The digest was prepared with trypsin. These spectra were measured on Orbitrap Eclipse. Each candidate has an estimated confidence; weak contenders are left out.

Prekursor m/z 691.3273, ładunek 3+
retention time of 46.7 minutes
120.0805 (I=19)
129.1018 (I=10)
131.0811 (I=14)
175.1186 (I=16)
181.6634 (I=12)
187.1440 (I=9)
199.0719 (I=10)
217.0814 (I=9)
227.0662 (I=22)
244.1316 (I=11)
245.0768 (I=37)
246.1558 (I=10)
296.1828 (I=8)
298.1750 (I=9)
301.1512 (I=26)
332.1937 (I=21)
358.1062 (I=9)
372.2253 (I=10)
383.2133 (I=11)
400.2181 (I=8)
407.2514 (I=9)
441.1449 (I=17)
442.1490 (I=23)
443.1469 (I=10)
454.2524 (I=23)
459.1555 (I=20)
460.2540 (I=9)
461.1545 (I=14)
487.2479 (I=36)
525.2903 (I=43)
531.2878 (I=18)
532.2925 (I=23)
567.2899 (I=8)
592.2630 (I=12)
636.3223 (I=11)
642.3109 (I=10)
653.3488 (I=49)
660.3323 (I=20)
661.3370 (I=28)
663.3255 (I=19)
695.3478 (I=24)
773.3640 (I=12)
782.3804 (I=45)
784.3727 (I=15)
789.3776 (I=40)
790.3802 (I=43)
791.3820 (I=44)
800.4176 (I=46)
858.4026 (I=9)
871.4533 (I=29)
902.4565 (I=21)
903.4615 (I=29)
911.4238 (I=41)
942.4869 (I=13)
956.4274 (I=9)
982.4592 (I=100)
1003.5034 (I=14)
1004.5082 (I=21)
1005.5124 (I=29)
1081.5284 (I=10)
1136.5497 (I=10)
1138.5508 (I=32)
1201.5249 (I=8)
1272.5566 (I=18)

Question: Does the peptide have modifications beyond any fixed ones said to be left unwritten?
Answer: No, nothing to report.

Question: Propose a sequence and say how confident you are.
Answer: {"SAQAFHQGESSAAFQAAHAR": "99%"}

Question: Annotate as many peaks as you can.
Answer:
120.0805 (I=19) Imm-F
129.1018 (I=10) unknown
131.0811 (I=14) a2
175.1186 (I=16) y1
181.6634 (I=12) unknown
187.1440 (I=9) unknown
199.0719 (I=10) unknown
217.0814 (I=9) unknown
227.0662 (I=22) unknown
244.1316 (I=11) unknown
245.0768 (I=37) unknown
246.1558 (I=10) y2
296.1828 (I=8) unknown
298.1750 (I=9) unknown
301.1512 (I=26) unknown
332.1937 (I=21) unknown
358.1062 (I=9) unknown
372.2253 (I=10) unknown
383.2133 (I=11) y3
400.2181 (I=8) unknown
407.2514 (I=9) unknown
441.1449 (I=17) unknown
442.1490 (I=23) unknown
443.1469 (I=10) unknown
454.2524 (I=23) y4
459.1555 (I=20) unknown
460.2540 (I=9) unknown
461.1545 (I=14) unknown
487.2479 (I=36) unknown
525.2903 (I=43) y5
531.2878 (I=18) unknown
532.2925 (I=23) unknown
567.2899 (I=8) unknown
592.2630 (I=12) b12-H2O^2+
636.3223 (I=11) y6-NH3
642.3109 (I=10) unknown
653.3488 (I=49) y6
660.3323 (I=20) unknown
661.3370 (I=28) unknown
663.3255 (I=19) unknown
695.3478 (I=24) unknown
773.3640 (I=12) unknown
782.3804 (I=45) unknown
784.3727 (I=15) y15^2+
789.3776 (I=40) unknown
790.3802 (I=43) unknown
791.3820 (I=44) unknown
800.4176 (I=46) y7
858.4026 (I=9) unknown
871.4533 (I=29) y8
902.4565 (I=21) unknown
903.4615 (I=29) unknown
911.4238 (I=41) unknown
942.4869 (I=13) y9
956.4274 (I=9) b9
982.4592 (I=100) unknown
1003.5034 (I=14) unknown
1004.5082 (I=21) unknown
1005.5124 (I=29) unknown
1081.5284 (I=10) unknown
1136.5497 (I=10) unknown
1138.5508 (I=32) unknown
1201.5249 (I=8) b12
1272.5566 (I=18) b13

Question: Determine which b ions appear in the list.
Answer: b9, b12 and b13.

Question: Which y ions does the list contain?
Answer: y1, y2, y3, y4, y5, y6, y7, y8, y9 and y15.

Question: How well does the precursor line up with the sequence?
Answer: From the calculated m/z, 691.3279, an error of -0.9 ppm follows.

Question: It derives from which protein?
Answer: ESAT-6-like protein EsxG (esxG, O53692), residues 38 to 57.